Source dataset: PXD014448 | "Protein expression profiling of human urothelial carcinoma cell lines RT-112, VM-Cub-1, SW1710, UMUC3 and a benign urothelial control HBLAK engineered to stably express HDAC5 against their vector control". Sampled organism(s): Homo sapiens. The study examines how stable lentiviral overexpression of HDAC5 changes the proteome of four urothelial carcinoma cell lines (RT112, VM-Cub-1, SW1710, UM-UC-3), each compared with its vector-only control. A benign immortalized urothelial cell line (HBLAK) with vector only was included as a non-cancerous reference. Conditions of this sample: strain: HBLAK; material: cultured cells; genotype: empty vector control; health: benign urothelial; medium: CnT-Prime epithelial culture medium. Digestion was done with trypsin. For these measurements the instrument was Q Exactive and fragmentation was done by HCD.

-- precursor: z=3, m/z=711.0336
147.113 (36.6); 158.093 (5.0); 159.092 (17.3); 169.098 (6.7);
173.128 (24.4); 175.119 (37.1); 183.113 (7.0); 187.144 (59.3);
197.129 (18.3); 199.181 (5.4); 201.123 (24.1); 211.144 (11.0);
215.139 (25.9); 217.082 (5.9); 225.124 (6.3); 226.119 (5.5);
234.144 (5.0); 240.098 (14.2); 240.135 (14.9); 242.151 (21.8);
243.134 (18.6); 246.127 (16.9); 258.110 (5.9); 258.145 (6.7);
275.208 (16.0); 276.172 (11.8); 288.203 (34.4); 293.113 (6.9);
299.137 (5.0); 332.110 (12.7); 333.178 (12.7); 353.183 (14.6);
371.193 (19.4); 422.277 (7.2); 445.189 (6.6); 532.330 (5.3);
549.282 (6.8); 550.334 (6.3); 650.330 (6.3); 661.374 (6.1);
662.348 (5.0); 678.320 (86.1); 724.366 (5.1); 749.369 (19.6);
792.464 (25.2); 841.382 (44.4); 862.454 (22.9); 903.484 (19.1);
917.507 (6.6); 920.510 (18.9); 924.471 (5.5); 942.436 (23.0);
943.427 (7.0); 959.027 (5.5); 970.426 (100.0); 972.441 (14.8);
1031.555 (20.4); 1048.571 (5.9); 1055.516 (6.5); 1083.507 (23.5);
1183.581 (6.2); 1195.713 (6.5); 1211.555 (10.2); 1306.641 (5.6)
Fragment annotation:
147.113: y1 +K
275.208: y2 +K
422.277: y3 +F
550.334: y4 +Q
792.464: y6 +LE
920.510: y7 +Q
1048.571: y8 +Q
549.282: b4
678.320: b5 +E
841.382: b6 +Y
970.426: b7 +E
1083.507: b8 +L
1211.555: b9 +Q
661.374: y5-18
662.348: y5-17
903.484: y7-17
1031.555: y8-17
942.436: a7
1055.516: a8
1183.581: a9
215.139: int. EL-28
225.124: int. EL-18
240.098: int. EQ-18
242.151: int. LQ
243.134: int. EL
258.110: int. EQ
276.172: int. FK
293.113: int. EY
353.183: int. ELQ-18
371.193: int. ELQ
ID: (+57.02)-RFSTEYELQQLEQFKK
ID confidence: favoured, 65%
Other candidates: another sequence or form (outside chance, 35%)
Measured neutral mass: 2130.079 Da